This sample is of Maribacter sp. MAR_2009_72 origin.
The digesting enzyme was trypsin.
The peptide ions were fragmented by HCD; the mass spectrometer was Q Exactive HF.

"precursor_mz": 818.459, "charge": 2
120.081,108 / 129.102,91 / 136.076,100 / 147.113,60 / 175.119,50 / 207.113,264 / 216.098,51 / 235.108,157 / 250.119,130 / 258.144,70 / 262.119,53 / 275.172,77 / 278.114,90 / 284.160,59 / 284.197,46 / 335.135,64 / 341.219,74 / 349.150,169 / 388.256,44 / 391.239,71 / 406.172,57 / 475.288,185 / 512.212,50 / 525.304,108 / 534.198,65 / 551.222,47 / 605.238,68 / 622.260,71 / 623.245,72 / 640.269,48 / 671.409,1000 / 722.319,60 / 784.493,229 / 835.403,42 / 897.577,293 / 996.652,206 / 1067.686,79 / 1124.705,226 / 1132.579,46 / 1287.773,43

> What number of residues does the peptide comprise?
Length: 15 residues.

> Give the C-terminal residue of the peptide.
Lysine, K.

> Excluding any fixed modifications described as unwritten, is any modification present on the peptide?
No reportable modification.

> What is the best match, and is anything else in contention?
{"SFNYGAVLIPVSLQK": 0.99}

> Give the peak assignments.
* 120.081 = imm. F
* 129.102 = y1-H2O
* 136.076 = imm. Y
* 147.113 = y1
* 207.113 = a2
* 235.108 = b2
* 250.119 = NY-CO internal
* 258.144 = y2-NH3
* 262.119 = FN internal
* 275.172 = y2
* 278.114 = NY internal
* 284.160 = PVS internal
* 284.197 = AVL internal
* 335.135 = NYG internal
* 341.219 = GAVL internal
* 349.150 = b3
* 388.256 = y3
* 406.172 = NYGA internal
* 475.288 = y4
* 512.212 = b4
* 525.304 = PVSLQ internal
* 551.222 = b5-H2O
* 622.260 = b6-H2O
* 623.245 = b6-NH3
* 640.269 = b6
* 671.409 = y6
* 722.319 = b7-NH3
* 784.493 = y7
* 835.403 = b8-NH3
* 897.577 = y8
* 996.652 = y9
* 1067.686 = y10
* 1124.705 = y11
* 1287.773 = y12

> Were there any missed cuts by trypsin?
No, none.

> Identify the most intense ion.
The ion y6 accounts for m/z 671.409: the last 6 residues (PVSLQK), charge 1+.